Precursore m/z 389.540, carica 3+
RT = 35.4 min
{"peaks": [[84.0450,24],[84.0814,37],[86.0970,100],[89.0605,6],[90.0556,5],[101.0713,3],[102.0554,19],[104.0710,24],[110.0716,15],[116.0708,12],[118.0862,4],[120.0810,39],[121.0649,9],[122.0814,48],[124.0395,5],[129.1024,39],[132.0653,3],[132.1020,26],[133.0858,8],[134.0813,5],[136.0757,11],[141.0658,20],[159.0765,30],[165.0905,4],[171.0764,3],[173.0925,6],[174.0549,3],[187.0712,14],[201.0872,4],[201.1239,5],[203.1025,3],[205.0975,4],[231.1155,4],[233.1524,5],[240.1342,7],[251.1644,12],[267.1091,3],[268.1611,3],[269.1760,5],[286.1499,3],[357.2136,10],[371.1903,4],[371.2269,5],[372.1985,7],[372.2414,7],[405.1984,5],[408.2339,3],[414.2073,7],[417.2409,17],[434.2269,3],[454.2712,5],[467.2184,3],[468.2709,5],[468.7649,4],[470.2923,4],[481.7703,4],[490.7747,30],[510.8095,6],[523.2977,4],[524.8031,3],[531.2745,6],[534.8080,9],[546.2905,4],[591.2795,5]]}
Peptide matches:
#1 GEFGSEKKTAL - 85%
#2 anything else - 15%
Modifications: none | Protein match: Pericentrin (PCNT, O95613) | Position in protein: 1056-1066 | Order not fixed by the main ion series: G1-E2, G4-A10
Fragment annotation: 86.10 is immonium L/I, 120.08 is immonium F, 84.08 is immonium K-NH3, 490.77 is y_9²⁺, 159.08 is a_2, 132.10 is y_1, 84.05 is immonium E-H2O, 102.06 is immonium E, 417.24 is y_8²⁺, 187.07 is b_2, 481.77 is y_9-H2O²⁺, 546.29 is y_10-H2O²⁺, 408.23 is y_8-H2O²⁺

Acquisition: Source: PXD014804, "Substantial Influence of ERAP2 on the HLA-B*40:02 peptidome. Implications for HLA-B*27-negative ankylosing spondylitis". The sample was obtained from Homo sapiens. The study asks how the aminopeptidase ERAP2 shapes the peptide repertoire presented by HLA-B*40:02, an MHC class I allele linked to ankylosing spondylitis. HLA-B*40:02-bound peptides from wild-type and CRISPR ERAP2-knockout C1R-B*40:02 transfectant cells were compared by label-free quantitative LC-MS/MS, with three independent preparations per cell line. Experimental condition: strain: HMy2.C1R transfected with HLA-B*40:02; material: B lymphoblastoid cells; extract: HLA class I-bound peptides (W6/32 immunoaffinity, acid elution). The samples were not digested with a protease. Instrument and fragmentation method: Q Exactive, HCD.